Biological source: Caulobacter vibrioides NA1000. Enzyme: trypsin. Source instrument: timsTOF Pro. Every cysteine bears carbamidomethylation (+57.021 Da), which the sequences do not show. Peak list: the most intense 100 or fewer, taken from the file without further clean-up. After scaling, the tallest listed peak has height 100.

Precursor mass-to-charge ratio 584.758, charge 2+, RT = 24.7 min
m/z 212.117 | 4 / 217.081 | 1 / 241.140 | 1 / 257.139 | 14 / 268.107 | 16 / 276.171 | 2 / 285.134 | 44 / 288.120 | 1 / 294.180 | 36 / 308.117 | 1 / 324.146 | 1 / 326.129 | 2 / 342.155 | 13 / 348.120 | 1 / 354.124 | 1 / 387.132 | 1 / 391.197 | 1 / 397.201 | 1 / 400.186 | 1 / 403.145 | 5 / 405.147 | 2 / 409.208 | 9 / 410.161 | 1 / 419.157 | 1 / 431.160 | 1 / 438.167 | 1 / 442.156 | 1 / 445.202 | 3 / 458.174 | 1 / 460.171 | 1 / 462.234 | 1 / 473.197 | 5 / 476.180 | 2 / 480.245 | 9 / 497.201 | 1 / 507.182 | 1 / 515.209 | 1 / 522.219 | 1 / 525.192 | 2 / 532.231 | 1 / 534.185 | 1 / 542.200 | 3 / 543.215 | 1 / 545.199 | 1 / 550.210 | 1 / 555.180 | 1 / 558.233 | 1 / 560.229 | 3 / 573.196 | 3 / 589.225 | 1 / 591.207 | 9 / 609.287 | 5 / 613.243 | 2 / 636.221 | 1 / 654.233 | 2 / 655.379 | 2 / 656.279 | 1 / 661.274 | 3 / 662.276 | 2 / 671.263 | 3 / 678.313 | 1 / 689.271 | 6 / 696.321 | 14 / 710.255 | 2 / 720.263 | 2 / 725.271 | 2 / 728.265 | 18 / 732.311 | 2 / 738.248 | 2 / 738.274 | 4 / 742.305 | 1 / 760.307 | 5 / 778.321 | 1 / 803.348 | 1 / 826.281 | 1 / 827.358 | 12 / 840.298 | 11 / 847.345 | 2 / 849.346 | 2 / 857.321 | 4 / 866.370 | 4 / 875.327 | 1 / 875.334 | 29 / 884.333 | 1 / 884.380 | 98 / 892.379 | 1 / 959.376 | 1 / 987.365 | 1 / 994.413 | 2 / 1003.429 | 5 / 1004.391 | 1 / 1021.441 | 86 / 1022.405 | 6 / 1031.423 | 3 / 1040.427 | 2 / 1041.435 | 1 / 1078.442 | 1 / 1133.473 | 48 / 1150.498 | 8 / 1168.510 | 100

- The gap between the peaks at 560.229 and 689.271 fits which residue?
  The peaks are 129.042 apart, matching glutamate (E) with residue mass 129.043.

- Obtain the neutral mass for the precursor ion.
  (m/z − 1.00728) × 2 = 1167.501 Da.

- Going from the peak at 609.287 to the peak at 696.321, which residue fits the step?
  The peaks are 87.034 apart, matching serine (S) with residue mass 87.032.

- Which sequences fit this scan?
  FHGMSEADFK
Estimated probability: 99%

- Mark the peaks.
  217.081 internal-SE, 257.139 a2, 276.171 y2-H2O, 285.134 b2, 288.120 internal-SEA, 294.180 y2, 324.146 b3-H2O, 326.129 internal-HGM, 342.155 b3, 348.120 internal-MSE, 391.197 y3-H2O, 403.145 internal-SEAD, 405.147 internal-GMSE, 409.208 y3, 419.157 internal-MSEA, 438.167 b8++, 445.202 a4, 462.234 y4-H2O, 473.197 b4, 480.245 y4, 532.231 a5, 560.229 b5, 609.287 y5, 661.274 a6, 662.276 a6 iso1, 671.263 b6-H2O, 678.313 y6-H2O, 689.271 b6, 696.321 y6, 732.311 a7, 760.307 b7, 827.358 y7, 847.345 a8, 857.321 b8-H2O, 866.370 y8-H2O, 875.334 b8, 884.380 y8, 994.413 a9, 1003.429 y9-H2O, 1004.391 b9-H2O, 1021.441 y9, 1022.405 b9, 1168.510 p

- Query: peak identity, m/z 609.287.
  m/z 609.287 = y5; the last 5 residues (EADFK), charge 1+.